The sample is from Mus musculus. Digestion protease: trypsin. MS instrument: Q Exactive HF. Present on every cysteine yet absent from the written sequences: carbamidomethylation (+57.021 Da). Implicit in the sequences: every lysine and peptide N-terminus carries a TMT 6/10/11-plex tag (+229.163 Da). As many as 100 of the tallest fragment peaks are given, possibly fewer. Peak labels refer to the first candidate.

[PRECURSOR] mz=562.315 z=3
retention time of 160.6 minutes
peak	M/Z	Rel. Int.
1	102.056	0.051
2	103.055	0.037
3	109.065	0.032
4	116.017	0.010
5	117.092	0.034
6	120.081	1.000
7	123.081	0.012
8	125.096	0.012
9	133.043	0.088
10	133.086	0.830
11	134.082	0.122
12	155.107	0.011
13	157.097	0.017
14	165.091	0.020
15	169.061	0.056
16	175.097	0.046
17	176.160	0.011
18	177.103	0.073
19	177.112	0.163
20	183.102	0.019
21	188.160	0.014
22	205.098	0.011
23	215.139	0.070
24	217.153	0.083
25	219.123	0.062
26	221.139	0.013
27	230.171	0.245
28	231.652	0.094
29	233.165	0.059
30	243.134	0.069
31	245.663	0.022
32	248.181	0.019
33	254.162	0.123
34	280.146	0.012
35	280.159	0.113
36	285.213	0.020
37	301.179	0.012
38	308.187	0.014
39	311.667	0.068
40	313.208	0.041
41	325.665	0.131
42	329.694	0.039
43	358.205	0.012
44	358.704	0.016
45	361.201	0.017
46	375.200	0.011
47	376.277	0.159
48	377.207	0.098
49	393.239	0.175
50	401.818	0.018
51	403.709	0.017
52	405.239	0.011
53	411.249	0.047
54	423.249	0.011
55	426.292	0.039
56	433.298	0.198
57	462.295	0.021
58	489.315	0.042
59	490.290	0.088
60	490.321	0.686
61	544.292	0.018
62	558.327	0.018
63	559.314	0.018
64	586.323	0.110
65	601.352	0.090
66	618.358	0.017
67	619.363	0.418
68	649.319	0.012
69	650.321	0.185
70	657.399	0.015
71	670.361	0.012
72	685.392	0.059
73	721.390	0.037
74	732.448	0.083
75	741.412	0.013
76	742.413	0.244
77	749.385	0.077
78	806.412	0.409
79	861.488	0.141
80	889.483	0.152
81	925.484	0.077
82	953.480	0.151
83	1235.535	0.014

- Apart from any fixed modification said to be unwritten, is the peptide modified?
  Yes, it bears oxidation on M1.

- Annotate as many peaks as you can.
  immonium E 102.056, immonium F 120.081, immonium C(cam) 133.043, int(VG) 157.097, int(GF-CO) 177.103, int(GF) 205.098, int(LE-CO) 215.139, y2 2+ 217.153, whole tag 230.171, int(LE) 243.134, y3 2+ 245.663, y4-H2O 2+ 301.179, y1 376.277, b1 377.207, b2-CH4SO 426.292, y2 433.298, a2 462.295, b2 490.290, y3 490.321, b3-CH4SO 586.323, y4-H2O 601.352, y4 619.363, b3 650.321, b4-CH4SO 685.392, y5 732.448, b5-CH4SO 742.413, b4 749.385, b5 806.412, b6-CH4SO 889.483, a6 925.484, b6 953.480

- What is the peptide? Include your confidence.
  M(+15.99)ICVGFLEGGK
ID confidence: secure, 99%

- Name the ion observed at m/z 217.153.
  Ion: y2 2+. m/z: 217.153. Corresponds to the last 2 residues (GK), charge 2+.

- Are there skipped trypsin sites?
  Zero missed sites.